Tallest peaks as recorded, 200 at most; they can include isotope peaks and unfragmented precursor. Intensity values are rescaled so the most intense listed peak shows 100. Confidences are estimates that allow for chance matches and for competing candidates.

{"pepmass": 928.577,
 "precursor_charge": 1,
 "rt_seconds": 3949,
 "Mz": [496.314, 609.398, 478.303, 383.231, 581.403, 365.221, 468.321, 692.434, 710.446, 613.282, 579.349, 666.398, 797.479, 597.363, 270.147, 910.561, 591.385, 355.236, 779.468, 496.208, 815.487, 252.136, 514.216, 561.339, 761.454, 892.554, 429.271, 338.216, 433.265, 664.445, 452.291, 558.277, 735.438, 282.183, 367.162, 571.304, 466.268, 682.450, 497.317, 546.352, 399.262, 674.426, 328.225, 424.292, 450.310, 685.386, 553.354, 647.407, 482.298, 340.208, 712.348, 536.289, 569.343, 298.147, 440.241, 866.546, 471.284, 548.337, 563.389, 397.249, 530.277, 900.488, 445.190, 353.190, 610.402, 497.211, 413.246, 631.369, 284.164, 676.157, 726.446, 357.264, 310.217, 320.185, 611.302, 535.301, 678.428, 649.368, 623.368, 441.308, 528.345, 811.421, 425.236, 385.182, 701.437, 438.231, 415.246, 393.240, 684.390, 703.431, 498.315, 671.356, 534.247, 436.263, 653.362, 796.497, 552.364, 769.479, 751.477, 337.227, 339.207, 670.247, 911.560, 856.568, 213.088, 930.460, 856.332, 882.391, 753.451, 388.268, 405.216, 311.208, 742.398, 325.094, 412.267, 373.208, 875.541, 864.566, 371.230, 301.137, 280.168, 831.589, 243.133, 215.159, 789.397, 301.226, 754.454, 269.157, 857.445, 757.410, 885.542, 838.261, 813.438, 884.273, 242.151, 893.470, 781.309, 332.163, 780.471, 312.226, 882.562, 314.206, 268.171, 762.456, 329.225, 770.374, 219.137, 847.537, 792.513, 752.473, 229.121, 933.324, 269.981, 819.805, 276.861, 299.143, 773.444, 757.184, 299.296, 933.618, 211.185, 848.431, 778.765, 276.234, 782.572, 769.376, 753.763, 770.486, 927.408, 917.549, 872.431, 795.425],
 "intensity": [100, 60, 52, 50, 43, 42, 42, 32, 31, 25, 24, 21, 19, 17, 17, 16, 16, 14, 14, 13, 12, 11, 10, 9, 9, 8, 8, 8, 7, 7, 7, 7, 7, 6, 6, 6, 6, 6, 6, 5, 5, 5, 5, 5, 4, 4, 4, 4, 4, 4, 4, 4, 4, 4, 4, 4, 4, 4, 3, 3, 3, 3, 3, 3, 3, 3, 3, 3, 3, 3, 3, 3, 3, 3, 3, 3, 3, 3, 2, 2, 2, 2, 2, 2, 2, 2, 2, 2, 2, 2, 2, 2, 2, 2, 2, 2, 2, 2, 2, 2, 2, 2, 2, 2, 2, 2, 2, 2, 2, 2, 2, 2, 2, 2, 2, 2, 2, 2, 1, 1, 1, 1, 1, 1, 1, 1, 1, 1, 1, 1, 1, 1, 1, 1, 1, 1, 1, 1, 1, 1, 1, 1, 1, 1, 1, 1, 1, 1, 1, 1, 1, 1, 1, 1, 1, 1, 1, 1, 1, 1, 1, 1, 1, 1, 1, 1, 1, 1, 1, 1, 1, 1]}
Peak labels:
219.137	y(2) +SL
320.185	y(3) +T
433.265	y(4) +L
546.352	y(5) +I
647.407	y(6) +T
815.487	y(8) +PA
282.183	b(3) +LPA
383.231	b(4) +T
496.314	b(5) +I
609.398	b(6) +L
710.446	b(7) +T
797.479	b(8) +S
528.345	y(5)-H2O
365.221	b(4)-H2O
478.303	b(5)-H2O
591.385	b(6)-H2O
692.434	b(7)-H2O
779.468	b(8)-H2O
355.236	a(4)
468.321	a(5)
581.403	a(6)
682.450	a(7)
769.479	a(8)
910.561	precursor-H2O
252.136	int PAT-H2O
270.147	int PAT
310.217	int TIL-H2O
328.225	int TIL
399.262	int ATIL
429.271	int TILT
597.363	int PATILT
329.225	int TIL iso1
497.317	b(5) iso1
498.315	b(5) iso2
610.402	b(6) iso1
770.486	a(8) iso1
780.471	b(8)-H2O iso1
911.560	precursor-H2O iso1
Peptide call: LPATILTSL (0.99)
Mods: none
Theoretical neutral mass: 927.5641 Da
Share of listed intensity explained: 63%
Cleavages seen: 7 of 8
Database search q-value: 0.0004
Residues the ladder does not order: P2-A3

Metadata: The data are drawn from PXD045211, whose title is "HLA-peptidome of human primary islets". The sample was sourced from Homo sapiens. Sample conditions: material: pancreatic islets; clinical group: non-diabetic donor; treatment: none (untreated); extract: HLA class I-bound peptides (W6/32 immunoprecipitation). The samples were not digested with a protease. Data acquired on timsTOF SCP.